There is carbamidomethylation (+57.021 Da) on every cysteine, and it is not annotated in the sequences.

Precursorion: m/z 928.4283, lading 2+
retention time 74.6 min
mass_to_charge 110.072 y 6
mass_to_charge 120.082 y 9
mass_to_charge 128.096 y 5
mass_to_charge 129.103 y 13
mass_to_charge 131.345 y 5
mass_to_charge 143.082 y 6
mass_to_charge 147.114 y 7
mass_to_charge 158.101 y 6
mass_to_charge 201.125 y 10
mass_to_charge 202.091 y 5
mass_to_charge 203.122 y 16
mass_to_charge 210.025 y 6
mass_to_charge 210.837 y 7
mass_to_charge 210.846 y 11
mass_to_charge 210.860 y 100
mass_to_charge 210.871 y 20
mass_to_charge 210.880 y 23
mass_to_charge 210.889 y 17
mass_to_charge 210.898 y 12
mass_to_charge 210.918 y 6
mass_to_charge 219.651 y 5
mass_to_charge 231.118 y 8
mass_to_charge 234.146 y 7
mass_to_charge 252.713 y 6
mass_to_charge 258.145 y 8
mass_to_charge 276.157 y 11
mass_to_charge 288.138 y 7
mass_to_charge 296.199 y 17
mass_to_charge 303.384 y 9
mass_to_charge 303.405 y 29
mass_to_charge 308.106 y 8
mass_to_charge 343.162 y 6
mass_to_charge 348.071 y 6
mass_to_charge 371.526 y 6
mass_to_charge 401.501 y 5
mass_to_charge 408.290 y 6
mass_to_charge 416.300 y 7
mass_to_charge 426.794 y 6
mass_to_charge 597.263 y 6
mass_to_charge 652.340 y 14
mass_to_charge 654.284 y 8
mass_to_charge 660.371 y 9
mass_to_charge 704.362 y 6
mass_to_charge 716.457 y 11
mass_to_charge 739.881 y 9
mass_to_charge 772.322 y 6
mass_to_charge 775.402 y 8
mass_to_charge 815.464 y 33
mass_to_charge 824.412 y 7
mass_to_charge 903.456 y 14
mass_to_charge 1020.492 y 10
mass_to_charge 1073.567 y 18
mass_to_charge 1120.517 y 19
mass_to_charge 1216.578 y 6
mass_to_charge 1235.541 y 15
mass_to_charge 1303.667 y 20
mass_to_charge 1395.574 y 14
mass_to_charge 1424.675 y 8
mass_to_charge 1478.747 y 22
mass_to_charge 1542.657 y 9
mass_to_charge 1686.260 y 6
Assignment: ISIFCDGGDDKDKEEK
Confidence: fairly confident
Mods: only the fixed ones
Chemical formula: C77H122N20O31S
Calculated mass: 1854.8306 Da
Intensity explained: 18%
Bond coverage: 7 of 15
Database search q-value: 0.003
Assignments:
y1	147.114
y2	276.157
y10	1120.517
y11	1235.541
y12	1395.574
y13	1542.657
b2	201.125
y1-H2O	129.103
y2-H2O	258.145
b3-H2O	296.199
imm. F	120.082

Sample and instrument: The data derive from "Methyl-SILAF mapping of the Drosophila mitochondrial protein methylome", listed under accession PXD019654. The sample under study is from Drosophila melanogaster. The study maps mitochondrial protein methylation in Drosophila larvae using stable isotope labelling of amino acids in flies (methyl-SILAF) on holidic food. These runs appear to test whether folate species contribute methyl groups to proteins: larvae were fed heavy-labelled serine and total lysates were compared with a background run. Larvae grown on holidic food with light or isotope-labelled serine; total larval proteins reduced, alkylated, trypsin-digested, desalted on C18; LC-MS/MS on Q Exactive HF. The proteins had been digested by trypsin. Fragmentation | HCD.